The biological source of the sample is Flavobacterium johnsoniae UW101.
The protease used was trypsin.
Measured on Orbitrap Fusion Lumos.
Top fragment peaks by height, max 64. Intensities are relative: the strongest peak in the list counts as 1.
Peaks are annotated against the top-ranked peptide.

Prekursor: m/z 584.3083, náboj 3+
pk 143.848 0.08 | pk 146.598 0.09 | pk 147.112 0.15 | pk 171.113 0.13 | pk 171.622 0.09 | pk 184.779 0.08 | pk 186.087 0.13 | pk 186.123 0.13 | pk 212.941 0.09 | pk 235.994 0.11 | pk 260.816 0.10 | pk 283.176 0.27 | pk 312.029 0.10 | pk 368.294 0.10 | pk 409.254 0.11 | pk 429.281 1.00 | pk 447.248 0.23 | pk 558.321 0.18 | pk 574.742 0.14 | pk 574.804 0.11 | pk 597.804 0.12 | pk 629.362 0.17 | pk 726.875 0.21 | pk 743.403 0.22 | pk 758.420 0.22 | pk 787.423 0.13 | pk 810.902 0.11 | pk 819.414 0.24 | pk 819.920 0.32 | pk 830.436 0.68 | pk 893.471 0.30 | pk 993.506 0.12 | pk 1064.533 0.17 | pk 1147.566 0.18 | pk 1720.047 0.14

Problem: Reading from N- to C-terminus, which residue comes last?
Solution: The residue is lysine (K).

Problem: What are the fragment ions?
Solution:
147.112 y(1)
429.281 y(4)
558.321 y(5)
629.362 y(6)
743.403 y(7)
830.436 y(8)
993.506 y(9)
1064.533 y(10)
726.875 y(13)^2
819.414 y(15)^2
171.113 b(2)
758.420 b(7)
1147.566 y(11)-CH4SO
787.423 y(15)-CH4SO^2
810.902 y(15)-NH3^2
409.254 b(4)-H2O
186.087 int GQ
186.123 int GK
283.176 int PGK
819.920 y(15)^2 13C

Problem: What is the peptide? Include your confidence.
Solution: IGQKLM(ox)AYSNAEPGKK
Est. probability: 0.99

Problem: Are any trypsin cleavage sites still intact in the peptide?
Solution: 2: after K4 and K15.

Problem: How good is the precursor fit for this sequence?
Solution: Taking 584.3101 as the calculated m/z, the error equals -3.0 ppm.

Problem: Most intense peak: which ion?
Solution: You are looking at y(4) at m/z 429.281, which corresponds to the last 4 residues (PGKK), charge 1+.

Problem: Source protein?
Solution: Efflux transporter, RND family, MFP subunit (Fjoh_4463, A5FBF0), residues 255 to 270.